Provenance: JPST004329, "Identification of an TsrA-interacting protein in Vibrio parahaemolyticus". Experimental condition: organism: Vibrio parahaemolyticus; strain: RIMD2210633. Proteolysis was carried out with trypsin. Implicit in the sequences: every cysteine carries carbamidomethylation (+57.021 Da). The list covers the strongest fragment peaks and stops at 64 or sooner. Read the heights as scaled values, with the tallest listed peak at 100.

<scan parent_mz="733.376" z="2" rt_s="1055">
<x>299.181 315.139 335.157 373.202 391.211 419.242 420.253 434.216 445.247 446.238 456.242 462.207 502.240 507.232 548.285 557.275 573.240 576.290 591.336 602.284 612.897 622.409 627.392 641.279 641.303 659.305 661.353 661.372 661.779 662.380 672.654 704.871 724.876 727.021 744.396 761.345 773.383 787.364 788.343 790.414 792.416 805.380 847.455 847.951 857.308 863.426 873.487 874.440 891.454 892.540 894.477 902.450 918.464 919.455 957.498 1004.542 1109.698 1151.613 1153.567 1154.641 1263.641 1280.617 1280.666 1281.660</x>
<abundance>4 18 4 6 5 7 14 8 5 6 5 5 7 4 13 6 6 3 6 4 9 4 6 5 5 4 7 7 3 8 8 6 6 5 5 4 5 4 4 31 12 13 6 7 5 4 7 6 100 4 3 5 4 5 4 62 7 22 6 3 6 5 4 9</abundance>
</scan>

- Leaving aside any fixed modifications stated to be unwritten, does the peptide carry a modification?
  No, none.

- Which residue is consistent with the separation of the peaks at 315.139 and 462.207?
  It works out to 147.068, which fits phenylalanine (F) (residue mass 147.068).

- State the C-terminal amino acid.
  Arginine (R)

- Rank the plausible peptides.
  GQEFITEIEPFR - secure

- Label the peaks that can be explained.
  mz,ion
315.139,b3
419.242,y3
446.238,y7^2+
462.207,b4
548.285,y4
557.275,b5-18
659.305,b6-17
661.372,y5
704.871,y11^2+
724.876,parent-17^2+
773.383,y6-17
787.364,b7-18
788.343,b7-17
790.414,y6
805.380,b7
874.440,y7-17
891.454,y7
918.464,b8
1004.542,y8
1151.613,y9
1263.641,y10-17
1280.666,y10

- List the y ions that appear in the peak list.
  y3, y4, y5, y6, y7, y8, y9, y10 and y11.

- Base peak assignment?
  That's y7 at m/z 891.454, in other words the last 7 residues (TEIEPFR), charge 1+.